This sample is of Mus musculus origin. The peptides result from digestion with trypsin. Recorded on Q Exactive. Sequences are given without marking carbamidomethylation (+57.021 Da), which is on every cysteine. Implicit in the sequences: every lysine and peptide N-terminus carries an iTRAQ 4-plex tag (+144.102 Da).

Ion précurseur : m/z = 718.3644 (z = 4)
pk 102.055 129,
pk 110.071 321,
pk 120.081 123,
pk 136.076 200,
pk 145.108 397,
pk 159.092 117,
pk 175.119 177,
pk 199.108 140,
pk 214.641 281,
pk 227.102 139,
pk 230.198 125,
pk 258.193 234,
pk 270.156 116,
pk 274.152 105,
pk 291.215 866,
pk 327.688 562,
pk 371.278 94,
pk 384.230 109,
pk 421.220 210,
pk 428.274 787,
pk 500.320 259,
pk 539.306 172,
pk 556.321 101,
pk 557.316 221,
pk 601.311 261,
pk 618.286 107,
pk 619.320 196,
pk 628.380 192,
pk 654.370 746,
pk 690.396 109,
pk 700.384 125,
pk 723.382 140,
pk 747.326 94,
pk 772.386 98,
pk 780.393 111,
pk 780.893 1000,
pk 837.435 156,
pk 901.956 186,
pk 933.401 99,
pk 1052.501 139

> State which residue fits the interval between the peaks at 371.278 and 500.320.
Here the gap is 129.042, a match for glutamate (E) with its residue mass of 129.043.

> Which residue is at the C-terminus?
The residue is lysine (K).

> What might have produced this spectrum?
LLEQWEKDDDIEEGDLPEHK 99%

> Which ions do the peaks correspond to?
| m/z | ion |
|---|---|
| 780.893 | b10^2+ |
| 291.215 | y1 |
| 428.274 | y2 |
| 654.370 | y4 |
| 327.688 | y4^2+ |
| 145.108 | whole tag |
| 110.071 | imm(H) |
| 214.641 | y2^2+ |
| 500.320 | b3 |
| 258.193 | b1 |
| 557.316 | y3 |
| 628.380 | b4 |
| 901.956 | b12^2+ |
| 539.306 | y3-18 |
| 837.435 | b11^2+ |
| 199.108 | int. PE-28 |
| 723.382 | b9^2+ |
| 227.102 | int. PE |
| 1052.501 | b15^2+ |
| 102.055 | imm(E) |
| 230.198 | a1 |
| 159.092 | imm(W) |
| 270.156 | y3-18^2+ |
| 384.230 | y5^2+ |
| 618.286 | int. KDDD |
| 772.386 | b10-17^2+ |
| 371.278 | b2 |

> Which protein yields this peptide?
LRP chaperone MESD (Mesd, Q9ERE7), residues 57 to 76.

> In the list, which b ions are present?
b1, b2, b3, b4, b9, b10, b11, b12 and b15.

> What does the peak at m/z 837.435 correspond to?
m/z: 837.435 | Ion: b11^2+ | Description: the first 11 residues (LLEQWEKDDDI), charge 2+

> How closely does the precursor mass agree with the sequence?
Theoretical m/z 718.3660; mass error -2.2 ppm.